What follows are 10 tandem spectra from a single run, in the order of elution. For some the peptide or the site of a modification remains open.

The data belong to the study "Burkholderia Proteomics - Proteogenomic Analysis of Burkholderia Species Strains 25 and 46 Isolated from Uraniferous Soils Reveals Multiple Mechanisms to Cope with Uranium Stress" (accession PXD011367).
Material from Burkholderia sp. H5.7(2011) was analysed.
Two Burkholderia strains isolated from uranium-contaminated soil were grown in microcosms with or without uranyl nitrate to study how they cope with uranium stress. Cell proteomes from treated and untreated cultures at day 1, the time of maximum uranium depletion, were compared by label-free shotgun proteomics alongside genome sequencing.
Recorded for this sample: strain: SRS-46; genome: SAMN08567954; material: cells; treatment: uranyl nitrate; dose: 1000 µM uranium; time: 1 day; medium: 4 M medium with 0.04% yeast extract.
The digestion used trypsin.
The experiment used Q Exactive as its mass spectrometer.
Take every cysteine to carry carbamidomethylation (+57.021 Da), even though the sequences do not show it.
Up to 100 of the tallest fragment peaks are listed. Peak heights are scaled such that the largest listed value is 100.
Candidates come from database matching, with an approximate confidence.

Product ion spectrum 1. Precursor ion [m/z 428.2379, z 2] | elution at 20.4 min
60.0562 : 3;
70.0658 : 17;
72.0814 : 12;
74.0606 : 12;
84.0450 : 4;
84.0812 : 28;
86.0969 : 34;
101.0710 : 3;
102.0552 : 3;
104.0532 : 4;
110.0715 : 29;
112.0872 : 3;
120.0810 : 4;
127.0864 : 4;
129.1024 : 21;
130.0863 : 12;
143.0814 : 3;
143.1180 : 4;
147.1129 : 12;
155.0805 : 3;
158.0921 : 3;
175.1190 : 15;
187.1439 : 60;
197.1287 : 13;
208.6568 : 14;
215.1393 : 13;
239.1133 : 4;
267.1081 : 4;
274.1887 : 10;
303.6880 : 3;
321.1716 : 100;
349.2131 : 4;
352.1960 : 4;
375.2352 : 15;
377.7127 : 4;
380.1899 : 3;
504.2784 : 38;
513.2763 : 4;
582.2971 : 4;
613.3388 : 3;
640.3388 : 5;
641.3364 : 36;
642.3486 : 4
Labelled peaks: 175.1190 is y1 +R, 375.2352 is y3 +LS, 504.2784 is y4 +E, 641.3364 is y5 +H, 321.1716 is y5²⁺, 377.7127 is y6²⁺ +L, 215.1393 is b2 +TL, 352.1960 is b3 +H, 158.0921 is y1-NH3, 197.1287 is b2-H2O, 74.0606 is a1, 187.1439 is a2, 239.1133 is int HE-CO, 267.1081 is int HE, 380.1899 is int LHE, 84.0450 is imm. E-H2O, 86.0969 is imm. L/I, 102.0552 is imm. E, 110.0715 is imm. H, 112.0872 is imm. R-NH3
Best candidate: TLHELSR (prob. 95%)
Elemental formula: C36H62N12O12
Mass error: +0.3 ppm

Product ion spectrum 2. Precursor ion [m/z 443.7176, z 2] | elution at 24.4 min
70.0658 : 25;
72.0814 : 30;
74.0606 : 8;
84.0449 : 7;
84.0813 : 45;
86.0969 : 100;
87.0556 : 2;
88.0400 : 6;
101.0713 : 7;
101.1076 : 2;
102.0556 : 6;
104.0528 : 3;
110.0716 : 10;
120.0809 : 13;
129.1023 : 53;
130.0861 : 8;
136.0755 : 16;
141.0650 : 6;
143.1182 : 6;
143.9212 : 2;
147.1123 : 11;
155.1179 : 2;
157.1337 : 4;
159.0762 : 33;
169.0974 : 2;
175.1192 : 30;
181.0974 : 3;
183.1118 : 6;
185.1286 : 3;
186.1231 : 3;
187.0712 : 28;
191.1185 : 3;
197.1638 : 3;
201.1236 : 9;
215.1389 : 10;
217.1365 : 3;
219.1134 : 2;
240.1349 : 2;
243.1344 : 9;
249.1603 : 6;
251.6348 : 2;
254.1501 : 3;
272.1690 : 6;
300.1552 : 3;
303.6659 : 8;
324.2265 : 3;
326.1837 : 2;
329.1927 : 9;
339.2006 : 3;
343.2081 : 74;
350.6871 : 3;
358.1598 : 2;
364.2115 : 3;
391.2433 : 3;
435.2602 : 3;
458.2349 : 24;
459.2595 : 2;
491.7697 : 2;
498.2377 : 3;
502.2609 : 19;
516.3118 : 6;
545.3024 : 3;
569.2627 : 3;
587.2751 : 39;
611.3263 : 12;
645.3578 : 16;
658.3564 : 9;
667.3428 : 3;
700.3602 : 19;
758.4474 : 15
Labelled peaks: 175.1192 is y1 +R, 343.2081 is y3 +PA, 458.2349 is y4 +D, 587.2751 is y5 +E, 700.3602 is y6 +L, 350.6871 is y6²⁺, 187.0712 is b2 +DA, 300.1552 is b3 +L, 326.1837 is y3-NH3, 569.2627 is y5-H2O, 88.0400 is a1, 159.0762 is a2, 157.1337 is int AL-CO, 169.0974 is int PA, 185.1286 is int AL, 215.1389 is int LE-CO, 243.1344 is int LE, 358.1598 is int LED, 70.0658 is imm. P, 84.0449 is imm. E-H2O, 86.0969 is imm. L/I, 102.0556 is imm. E
Best candidate: DALEDPAR (prob. 95%)
Elemental formula: C36H59N11O15
Mass error: +1.6 ppm

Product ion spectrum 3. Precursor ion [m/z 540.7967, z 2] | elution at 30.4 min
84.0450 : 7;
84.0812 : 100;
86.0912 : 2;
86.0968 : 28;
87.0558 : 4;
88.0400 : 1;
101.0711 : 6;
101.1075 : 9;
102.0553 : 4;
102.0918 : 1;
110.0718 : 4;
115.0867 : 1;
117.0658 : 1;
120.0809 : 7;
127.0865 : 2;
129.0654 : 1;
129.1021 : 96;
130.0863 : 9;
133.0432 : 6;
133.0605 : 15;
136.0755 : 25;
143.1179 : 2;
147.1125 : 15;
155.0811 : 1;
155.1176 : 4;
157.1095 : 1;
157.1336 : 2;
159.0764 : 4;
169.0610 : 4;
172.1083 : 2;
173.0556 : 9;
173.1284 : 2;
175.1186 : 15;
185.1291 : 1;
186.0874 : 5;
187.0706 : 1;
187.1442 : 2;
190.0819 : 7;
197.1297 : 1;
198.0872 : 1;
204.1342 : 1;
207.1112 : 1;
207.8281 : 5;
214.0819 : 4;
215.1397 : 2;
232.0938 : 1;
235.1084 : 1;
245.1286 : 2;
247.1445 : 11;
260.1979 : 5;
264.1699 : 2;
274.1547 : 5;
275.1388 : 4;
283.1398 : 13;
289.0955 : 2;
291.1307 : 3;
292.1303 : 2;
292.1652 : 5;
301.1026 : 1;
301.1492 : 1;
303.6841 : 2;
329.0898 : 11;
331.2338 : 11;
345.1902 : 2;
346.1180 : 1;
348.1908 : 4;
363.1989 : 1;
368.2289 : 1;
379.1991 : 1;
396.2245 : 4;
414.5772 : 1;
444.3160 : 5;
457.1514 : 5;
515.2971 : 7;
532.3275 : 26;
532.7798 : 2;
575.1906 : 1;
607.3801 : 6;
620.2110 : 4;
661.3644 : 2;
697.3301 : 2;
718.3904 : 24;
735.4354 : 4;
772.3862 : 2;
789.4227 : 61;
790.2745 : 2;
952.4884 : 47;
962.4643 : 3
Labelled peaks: 175.1186 is y1 +R, 532.3275 is y4 +PFL, 661.3644 is y5 +E, 718.3904 is y6 +G, 789.4227 is y7 +A, 952.4884 is y8 +Y, 292.1652 is b2 +KY, 363.1989 is b3 +A, 275.1388 is b5²⁺ +GE, 157.1095 is y1-H2O, 515.2971 is y4-NH3, 772.3862 is y7-NH3, 274.1547 is b2-H2O, 345.1902 is b3-H2O, 101.1075 is a1, 264.1699 is a2, 292.1303 is int YAG, 84.0450 is imm. E-H2O, 84.0812 is imm. K-NH3, 86.0968 is imm. L/I, 102.0553 is imm. E, 120.0809 is imm. F, 136.0755 is imm. Y
Best candidate: KYAGEPFLR (prob. 99%)
Elemental formula: C51H77N13O13
Mass error: +2.3 ppm

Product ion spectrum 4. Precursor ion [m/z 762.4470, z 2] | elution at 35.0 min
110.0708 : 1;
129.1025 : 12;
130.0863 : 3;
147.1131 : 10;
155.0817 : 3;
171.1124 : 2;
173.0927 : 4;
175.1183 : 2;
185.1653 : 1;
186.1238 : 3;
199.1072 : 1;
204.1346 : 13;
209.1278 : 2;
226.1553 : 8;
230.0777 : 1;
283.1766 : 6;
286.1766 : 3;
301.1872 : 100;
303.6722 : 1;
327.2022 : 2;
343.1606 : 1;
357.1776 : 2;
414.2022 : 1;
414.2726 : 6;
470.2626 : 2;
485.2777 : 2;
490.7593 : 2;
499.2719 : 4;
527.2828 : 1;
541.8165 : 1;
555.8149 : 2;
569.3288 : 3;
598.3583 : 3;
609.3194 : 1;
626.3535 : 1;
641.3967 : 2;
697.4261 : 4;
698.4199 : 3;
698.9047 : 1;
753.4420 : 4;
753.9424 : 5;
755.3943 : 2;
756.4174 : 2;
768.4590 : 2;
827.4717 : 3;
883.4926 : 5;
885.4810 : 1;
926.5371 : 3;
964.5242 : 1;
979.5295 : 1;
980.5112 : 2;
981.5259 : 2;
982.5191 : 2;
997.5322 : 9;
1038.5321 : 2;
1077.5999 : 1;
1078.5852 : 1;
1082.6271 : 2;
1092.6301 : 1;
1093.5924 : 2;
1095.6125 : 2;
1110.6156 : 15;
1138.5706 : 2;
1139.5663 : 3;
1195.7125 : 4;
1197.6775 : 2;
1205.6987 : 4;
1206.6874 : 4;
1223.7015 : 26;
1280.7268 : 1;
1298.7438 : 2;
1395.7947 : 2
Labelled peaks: 147.1131 is y1 +K, 204.1346 is y2 +G, 301.1872 is y3 +P, 414.2726 is y4 +L, 641.3967 is y6 +NL, 756.4174 is y7 +D, 827.4717 is y8 +A, 926.5371 is y9 +V, 1197.6775 is y12 +GTL, 1298.7438 is y13 +T, 1395.7947 is y14 +P, 226.1553 is b2 +KP, 327.2022 is b3 +T, 485.2777 is b5 +GT, 598.3583 is b6 +L, 697.4261 is b7 +V, 768.4590 is b8 +A, 883.4926 is b9 +D, 997.5322 is b10 +N, 499.2719 is b10²⁺, 1110.6156 is b11 +L, 555.8149 is b11²⁺, 1223.7015 is b12 +L, 129.1025 is y1-H2O, 130.0863 is y1-NH3, 186.1238 is y2-H2O, 283.1766 is y3-H2O, 1280.7268 is y13-H2O, 209.1278 is b2-NH3, 979.5295 is b10-H2O, 980.5112 is b10-NH3, 490.7593 is b10-NH3²⁺, 1093.5924 is b11-NH3, 1205.6987 is b12-H2O, 1206.6874 is b12-NH3, 1082.6271 is a11, 1195.7125 is a12, 753.4420 is precursor-H2O²⁺, 753.9424 is precursor-NH3²⁺, 155.0817 is int PG, 171.1124 is int VA, 199.1072 is int PT, 230.0777 is int DN, 343.1606 is int DNL, 357.1776 is int PTGT, 414.2022 is int ADNL, 470.2626 is int PTGTL, 569.3288 is int PTGTLV
Best candidate: KPTGTLVADNLLPGK (prob. 99%)
Elemental formula: C68H118N18O21
Mass error: +5.0 ppm

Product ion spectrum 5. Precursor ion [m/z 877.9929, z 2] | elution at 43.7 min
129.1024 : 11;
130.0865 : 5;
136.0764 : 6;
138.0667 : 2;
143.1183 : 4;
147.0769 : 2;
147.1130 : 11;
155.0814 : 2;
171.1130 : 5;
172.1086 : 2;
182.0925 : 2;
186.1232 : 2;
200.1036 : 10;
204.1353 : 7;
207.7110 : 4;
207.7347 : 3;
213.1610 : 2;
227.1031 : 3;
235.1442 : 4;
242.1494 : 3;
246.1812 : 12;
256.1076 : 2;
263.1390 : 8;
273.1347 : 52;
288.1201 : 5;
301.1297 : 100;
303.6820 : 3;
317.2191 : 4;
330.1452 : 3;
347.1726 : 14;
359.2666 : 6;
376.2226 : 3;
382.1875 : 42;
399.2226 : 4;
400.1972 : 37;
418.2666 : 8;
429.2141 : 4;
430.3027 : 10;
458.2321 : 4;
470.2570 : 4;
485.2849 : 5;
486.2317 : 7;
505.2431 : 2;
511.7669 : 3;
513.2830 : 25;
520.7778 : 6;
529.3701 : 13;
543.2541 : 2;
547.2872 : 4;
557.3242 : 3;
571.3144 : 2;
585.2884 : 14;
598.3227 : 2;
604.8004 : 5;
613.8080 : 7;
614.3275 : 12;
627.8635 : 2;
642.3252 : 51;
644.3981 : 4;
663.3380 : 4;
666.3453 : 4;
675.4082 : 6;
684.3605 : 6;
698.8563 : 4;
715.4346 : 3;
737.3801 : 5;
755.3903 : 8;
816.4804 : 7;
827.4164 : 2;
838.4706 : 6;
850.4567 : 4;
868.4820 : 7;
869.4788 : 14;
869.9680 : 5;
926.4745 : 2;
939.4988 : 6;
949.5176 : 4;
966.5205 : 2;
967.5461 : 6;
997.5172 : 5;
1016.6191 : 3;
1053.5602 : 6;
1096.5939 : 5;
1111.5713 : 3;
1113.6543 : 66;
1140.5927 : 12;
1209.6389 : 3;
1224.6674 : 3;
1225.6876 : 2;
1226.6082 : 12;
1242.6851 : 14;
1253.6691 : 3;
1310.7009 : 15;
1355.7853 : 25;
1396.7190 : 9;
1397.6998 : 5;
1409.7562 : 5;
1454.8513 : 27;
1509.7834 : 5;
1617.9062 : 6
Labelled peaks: 147.1130 is y1 +K, 246.1812 is y2 +V, 359.2666 is y3 +L, 430.3027 is y4 +A, 529.3701 is y5 +V, 644.3981 is y6 +D, 715.4346 is y7 +A, 816.4804 is y8 +T, 1113.6543 is y11 +PSL, 557.3242 is y11²⁺, 1242.6851 is y12 +E, 1355.7853 is y13 +L, 1454.8513 is y14 +V, 1617.9062 is y15 +Y, 301.1297 is b2 +HY, 400.1972 is b3 +V, 513.2830 is b4 +L, 642.3252 is b5 +E, 939.4988 is b8 +PSL, 470.2570 is b8²⁺, 520.7778 is b9²⁺ +T, 1111.5713 is b10 +A, 1226.6082 is b11 +D, 613.8080 is b11²⁺, 663.3380 is b12²⁺ +V, 1396.7190 is b13 +A, 698.8563 is b13²⁺, 1509.7834 is b14 +L, 755.3903 is b14²⁺, 129.1024 is y1-H2O, 130.0865 is y1-NH3, 1224.6674 is y12-H2O, 1225.6876 is y12-NH3, 382.1875 is b3-H2O, 511.7669 is b9-H2O²⁺, 547.2872 is b10-H2O²⁺, 604.8004 is b11-H2O²⁺, 273.1347 is a2, 485.2849 is a4, 614.3275 is a5, 869.4788 is precursor-NH3²⁺, 143.1183 is int VA-CO, 171.1130 is int VA, 213.1610 is int VL, 227.1031 is int EP, 235.1442 is int YV-CO, 263.1390 is int YV, 288.1201 is int TAD, 376.2226 is int YVL, 399.2226 is int PSLT, 585.2884 is int PSLTAD, 136.0764 is imm. Y
Best candidate: HYVLEPSLTADVALVK (prob. 99%)
Elemental formula: C81H131N19O24
Mass error: +5.6 ppm

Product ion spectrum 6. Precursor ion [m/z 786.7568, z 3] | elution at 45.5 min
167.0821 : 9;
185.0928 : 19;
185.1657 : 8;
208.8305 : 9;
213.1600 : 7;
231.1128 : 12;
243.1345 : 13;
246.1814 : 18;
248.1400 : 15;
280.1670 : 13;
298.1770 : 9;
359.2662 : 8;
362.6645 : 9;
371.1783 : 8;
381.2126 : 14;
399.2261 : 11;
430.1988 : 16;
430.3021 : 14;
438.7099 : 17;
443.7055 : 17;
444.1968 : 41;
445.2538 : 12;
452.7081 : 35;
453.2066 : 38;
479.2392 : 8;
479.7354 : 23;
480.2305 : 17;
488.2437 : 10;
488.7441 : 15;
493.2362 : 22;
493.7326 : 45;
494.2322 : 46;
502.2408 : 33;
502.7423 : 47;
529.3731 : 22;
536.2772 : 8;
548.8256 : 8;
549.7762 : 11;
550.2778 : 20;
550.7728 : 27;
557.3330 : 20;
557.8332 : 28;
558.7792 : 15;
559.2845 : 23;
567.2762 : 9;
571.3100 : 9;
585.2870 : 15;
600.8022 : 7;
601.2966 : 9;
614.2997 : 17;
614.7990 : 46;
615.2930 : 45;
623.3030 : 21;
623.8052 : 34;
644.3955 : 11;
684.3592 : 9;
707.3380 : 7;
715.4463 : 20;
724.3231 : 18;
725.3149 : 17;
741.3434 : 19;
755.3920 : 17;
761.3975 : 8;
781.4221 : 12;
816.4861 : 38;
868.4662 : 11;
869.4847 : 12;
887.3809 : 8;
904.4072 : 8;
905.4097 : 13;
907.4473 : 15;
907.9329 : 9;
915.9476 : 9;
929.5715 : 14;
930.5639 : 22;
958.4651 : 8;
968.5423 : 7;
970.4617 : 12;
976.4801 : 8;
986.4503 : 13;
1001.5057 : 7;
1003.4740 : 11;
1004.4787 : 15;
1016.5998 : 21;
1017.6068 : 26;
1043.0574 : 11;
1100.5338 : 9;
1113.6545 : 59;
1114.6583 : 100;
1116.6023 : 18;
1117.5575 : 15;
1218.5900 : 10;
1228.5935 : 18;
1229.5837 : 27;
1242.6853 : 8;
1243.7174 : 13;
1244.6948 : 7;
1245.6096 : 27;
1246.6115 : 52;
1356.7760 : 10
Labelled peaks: 246.1814 is y2 +VK, 359.2662 is y3 +L, 430.3021 is y4 +A, 529.3731 is y5 +V, 644.3955 is y6 +D, 715.4463 is y7 +A, 816.4861 is y8 +T, 929.5715 is y9 +L, 1016.5998 is y10 +S, 1113.6545 is y11 +P, 557.3330 is y11²⁺, 1242.6853 is y12 +E, 741.3434 is b6, 371.1783 is b6²⁺, 904.4072 is b7 +Y, 452.7081 is b7²⁺, 1003.4740 is b8 +V, 502.2408 is b8²⁺, 558.7792 is b9²⁺ +L, 1245.6096 is b10 +E, 623.3030 is b10²⁺, 548.8256 is y11-NH3²⁺, 869.4847 is y16-NH3²⁺, 724.3231 is b6-NH3, 362.6645 is b6-NH3²⁺, 887.3809 is b7-NH3, 443.7055 is b7-H2O²⁺, 444.1968 is b7-NH3²⁺, 986.4503 is b8-NH3, 493.2362 is b8-H2O²⁺, 493.7326 is b8-NH3²⁺, 549.7762 is b9-H2O²⁺, 550.2778 is b9-NH3²⁺, 1228.5935 is b10-NH3, 614.2997 is b10-H2O²⁺, 614.7990 is b10-NH3²⁺, 248.1400 is a2, 167.0821 is int PS-H2O, 185.0928 is int PS, 185.1657 is int VL-CO, 213.1600 is int VL, 243.1345 is int LE, 280.1670 is int PSL-H2O, 298.1770 is int PSL, 399.2261 is int PSLT, 585.2870 is int PSLTAD, 453.2066 is b7²⁺+i, 494.2322 is b8-NH3²⁺+i, 557.8332 is y11²⁺+i, 1017.6068 is y10+i
Best candidate: QFGDRHYVLEPSLTADVALVK (prob. 99%)
Elemental formula: C107H168N28O32
Mass error: +4.5 ppm

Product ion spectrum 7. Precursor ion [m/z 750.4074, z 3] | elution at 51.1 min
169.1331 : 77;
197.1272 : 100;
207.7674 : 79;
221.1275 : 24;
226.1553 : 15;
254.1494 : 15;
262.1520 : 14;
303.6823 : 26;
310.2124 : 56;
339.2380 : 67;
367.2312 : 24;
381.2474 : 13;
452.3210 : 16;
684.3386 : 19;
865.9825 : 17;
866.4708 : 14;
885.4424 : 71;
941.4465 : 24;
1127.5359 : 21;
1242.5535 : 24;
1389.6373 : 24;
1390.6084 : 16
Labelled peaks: 262.1520 is y2 +SR, 684.3386 is y6, 941.4465 is y8 +EQ, 1127.5359 is y10 +SV, 1242.5535 is y11 +D, 1389.6373 is y12 +F, 885.4424 is y16²⁺, 367.2312 is b4, 339.2380 is a4, 254.1494 is int GPV, 310.2124 is int PVI, 381.2474 is int PVLA
Best candidate: LGPVIPVLAFDSVEQGEHVSR (prob. 90%)
Elemental formula: C101H161N27O31
Mass error: +6.7 ppm

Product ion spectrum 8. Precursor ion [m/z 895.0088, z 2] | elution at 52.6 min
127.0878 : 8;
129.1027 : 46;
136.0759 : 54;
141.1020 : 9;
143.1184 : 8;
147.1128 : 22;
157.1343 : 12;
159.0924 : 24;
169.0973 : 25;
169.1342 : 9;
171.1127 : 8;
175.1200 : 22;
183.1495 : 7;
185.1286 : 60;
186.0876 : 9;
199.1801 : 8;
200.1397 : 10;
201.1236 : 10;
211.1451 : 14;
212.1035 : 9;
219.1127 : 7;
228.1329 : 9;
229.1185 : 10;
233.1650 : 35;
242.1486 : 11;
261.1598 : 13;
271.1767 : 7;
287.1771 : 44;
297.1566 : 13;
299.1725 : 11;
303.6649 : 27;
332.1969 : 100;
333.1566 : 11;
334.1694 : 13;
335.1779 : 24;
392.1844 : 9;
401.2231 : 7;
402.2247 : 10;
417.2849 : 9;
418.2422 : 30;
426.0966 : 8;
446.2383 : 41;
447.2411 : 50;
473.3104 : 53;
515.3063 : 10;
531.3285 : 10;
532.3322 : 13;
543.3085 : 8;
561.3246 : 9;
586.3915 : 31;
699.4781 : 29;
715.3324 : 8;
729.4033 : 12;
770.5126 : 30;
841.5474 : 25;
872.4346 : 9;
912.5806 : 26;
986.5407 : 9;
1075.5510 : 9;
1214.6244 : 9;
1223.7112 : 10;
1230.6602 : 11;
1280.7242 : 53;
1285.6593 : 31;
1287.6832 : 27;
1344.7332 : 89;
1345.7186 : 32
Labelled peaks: 147.1128 is y1 +K, 473.3104 is y5, 586.3915 is y6 +I, 699.4781 is y7 +L, 770.5126 is y8 +A, 841.5474 is y9 +A, 912.5806 is y10 +A, 1344.7332 is y15, 729.4033 is y16²⁺ +I, 185.1286 is b2 +IA, 332.1969 is b3 +F, 129.1027 is y1-H2O, 1223.7112 is y14-CH4SO, 1280.7242 is y15-CH4SO, 157.1343 is a2, 228.1329 is int IGG
Best candidate: IAFIGGGNM[Oxidation]AAALIGGLVK (prob. 99%)
Elemental formula: C81H137N21O22S
Mass error: +3.5 ppm

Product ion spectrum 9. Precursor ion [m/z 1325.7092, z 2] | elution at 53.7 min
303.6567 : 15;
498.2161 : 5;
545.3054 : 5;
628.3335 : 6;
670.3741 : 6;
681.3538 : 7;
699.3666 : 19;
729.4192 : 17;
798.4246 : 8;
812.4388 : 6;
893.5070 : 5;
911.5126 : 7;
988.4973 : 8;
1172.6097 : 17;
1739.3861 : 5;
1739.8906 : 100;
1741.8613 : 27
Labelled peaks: 545.3054 is y5, 729.4192 is y7 +AL, 988.4973 is y10 +SGD, 1739.8906 is y18, 699.3666 is b7, 812.4388 is b8 +L, 911.5126 is b9 +V, 681.3538 is b7-H2O, 893.5070 is b9-H2O
Best candidate: LALQGSELVPGENAAVISGDALGELAR (prob. 60%)

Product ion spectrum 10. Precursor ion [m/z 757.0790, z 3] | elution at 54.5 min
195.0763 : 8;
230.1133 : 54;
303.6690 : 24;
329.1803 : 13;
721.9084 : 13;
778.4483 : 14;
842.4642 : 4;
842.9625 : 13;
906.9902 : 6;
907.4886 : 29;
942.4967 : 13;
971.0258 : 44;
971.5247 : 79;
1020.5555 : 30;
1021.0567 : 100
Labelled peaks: 842.4642 is y16²⁺, 906.9902 is y17²⁺ +E, 942.4967 is y18²⁺ +A, 971.0258 is y19²⁺ +G, 1020.5555 is y20²⁺ +V, 230.1133 is b2 +TQ, 329.1803 is b3 +V, 971.5247 is y19²⁺+i
Best candidate: TQVGAEEIAEVVSRATGIPVSR (prob. 60%)